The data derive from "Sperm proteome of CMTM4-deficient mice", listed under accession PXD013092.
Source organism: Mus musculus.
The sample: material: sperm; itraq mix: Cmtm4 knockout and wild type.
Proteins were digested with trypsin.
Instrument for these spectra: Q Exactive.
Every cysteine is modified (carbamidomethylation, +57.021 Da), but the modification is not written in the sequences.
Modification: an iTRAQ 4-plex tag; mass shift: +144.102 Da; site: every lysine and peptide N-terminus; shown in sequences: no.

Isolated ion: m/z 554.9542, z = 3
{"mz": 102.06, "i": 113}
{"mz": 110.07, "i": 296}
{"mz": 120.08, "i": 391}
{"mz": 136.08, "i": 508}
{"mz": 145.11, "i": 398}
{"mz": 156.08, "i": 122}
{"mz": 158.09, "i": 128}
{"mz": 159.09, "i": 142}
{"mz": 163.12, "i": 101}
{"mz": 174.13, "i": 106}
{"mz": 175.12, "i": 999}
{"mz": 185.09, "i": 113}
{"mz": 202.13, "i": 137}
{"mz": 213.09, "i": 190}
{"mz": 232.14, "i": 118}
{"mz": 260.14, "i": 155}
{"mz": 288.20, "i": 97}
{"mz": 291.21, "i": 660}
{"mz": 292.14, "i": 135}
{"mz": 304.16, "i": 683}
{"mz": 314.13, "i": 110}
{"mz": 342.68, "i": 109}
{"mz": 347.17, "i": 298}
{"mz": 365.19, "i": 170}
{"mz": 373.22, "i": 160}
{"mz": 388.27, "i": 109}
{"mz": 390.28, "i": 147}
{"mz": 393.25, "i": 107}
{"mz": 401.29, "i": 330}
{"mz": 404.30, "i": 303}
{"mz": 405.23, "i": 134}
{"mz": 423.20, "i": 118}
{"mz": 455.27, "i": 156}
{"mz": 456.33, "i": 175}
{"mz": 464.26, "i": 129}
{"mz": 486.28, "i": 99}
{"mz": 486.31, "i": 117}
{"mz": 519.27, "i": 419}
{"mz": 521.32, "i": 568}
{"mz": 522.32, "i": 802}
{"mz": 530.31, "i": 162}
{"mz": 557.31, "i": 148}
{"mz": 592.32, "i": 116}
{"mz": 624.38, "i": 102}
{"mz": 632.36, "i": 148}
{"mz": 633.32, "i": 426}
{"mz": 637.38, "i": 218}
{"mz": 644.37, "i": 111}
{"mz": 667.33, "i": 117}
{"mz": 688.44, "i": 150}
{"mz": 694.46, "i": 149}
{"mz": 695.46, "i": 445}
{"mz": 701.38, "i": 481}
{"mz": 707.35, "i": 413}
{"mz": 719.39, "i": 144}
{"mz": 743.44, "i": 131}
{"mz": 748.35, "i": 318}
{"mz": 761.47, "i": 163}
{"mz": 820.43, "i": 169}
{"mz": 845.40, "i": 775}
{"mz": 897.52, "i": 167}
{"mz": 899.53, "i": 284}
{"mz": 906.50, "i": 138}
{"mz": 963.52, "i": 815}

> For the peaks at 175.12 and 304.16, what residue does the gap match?
Delta = 129.04; match: glutamate (E) (residue mass 129.04).

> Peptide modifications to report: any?
Yes, it bears oxidation on M1.

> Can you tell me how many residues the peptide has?
It has 13 residues.

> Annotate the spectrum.
175.12 [y1] | 304.16 [y2] | 633.32 [y5] | 748.35 [y6] | 845.40 [y7] | 423.20 [y7^2+] | 292.14 [b1] | 405.23 [b2] | 519.27 [b3] | 632.36 [b4] | 719.39 [b5] | 158.09 [y1-NH3] | 455.27 [b3-CH4SO] | 701.38 [b5-H2O] | 314.13 [internal PDT] | 102.06 [imm(E)] | 145.11 [whole tag]

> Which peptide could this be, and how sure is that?
M[Oxidation]INLSVPDTIDER (0.99)

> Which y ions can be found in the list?
y1, y2, y5, y6 and y7.

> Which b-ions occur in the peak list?
b1, b2, b3, b4 and b5.

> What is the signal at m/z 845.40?
m/z 845.40 corresponds to y7, i.e. the last 7 residues (PDTIDER), charge 1+.